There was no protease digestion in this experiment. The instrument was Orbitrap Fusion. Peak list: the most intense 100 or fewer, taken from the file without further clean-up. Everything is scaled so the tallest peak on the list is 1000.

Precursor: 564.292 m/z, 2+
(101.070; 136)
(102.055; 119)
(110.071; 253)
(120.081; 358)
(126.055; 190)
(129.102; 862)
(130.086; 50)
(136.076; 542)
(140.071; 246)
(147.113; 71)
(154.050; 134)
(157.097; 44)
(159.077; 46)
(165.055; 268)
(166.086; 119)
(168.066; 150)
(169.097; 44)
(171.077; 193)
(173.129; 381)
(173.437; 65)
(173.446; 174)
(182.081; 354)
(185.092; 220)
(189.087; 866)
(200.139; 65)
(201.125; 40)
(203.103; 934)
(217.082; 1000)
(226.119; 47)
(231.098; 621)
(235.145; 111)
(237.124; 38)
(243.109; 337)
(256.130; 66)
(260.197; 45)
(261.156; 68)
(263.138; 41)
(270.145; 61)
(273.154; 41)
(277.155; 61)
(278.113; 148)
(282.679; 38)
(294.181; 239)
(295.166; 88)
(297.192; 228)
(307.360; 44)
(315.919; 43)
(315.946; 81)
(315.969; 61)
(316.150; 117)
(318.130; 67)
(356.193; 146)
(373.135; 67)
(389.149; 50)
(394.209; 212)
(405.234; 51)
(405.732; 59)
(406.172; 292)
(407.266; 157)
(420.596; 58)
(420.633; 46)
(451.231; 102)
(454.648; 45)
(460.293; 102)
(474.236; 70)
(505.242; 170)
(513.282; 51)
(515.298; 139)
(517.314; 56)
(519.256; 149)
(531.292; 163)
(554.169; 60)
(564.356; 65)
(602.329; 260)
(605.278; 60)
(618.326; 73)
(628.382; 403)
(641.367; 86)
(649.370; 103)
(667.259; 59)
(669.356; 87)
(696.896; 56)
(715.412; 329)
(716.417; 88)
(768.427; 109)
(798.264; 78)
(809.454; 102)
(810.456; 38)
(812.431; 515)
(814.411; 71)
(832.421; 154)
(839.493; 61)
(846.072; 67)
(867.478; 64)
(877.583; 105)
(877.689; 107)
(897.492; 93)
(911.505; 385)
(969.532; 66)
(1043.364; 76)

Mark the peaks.
y1: 166.086
y2: 294.181
y3: 407.266
y5: 649.370
y6: 812.431
y7: 911.505
b2: 217.082
b3: 316.150
y2-NH3: 277.155
y4-H2O: 517.314
a2: 189.087
internal NQL: 356.193
internal YNQ: 406.172
internal VYNQ: 505.242
internal YNQL: 519.256
imm Q: 101.070
imm E: 102.055
imm F: 120.081
imm Y: 136.076

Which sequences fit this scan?
SEVYNQLKF
Certainty: 0.99
Further peaks fit a co-eluting peptide: TESPAKFALY, 2+, precursor 563.79. Ions: y1 182.081, b2 231.098, y2 295.166, b3 318.130, y5 641.367, y7 809.454, b8 832.421